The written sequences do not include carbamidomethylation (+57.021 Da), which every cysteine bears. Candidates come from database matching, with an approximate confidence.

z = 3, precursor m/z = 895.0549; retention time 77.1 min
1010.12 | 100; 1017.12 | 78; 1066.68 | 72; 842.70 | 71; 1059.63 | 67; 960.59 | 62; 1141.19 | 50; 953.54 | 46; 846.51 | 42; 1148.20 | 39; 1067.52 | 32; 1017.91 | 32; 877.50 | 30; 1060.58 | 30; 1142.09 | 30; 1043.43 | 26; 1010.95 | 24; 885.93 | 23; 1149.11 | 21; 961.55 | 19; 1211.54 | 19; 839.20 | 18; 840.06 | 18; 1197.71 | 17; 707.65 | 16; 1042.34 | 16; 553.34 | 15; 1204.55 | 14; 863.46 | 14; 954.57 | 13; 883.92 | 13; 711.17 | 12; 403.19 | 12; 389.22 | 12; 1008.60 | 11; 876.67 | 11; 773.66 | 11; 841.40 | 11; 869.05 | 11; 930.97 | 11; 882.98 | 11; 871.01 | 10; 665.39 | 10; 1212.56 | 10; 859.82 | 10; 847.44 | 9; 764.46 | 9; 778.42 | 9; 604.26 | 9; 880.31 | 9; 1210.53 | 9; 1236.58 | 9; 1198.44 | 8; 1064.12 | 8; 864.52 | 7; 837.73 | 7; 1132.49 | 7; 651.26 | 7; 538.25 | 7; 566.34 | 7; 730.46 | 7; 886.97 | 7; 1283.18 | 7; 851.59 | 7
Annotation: none made
Sequence: unknown
Measured neutral mass: 2682.143 Da

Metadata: The sample is from Magallana gigas. Sample details: material: gill mitochondria; extract: phosphoprotein-enriched mitochondrial proteins. The protease used was trypsin. The spectra were recorded with CID fragmentation. Expect fragment mass errors of up to 0.5 m/z.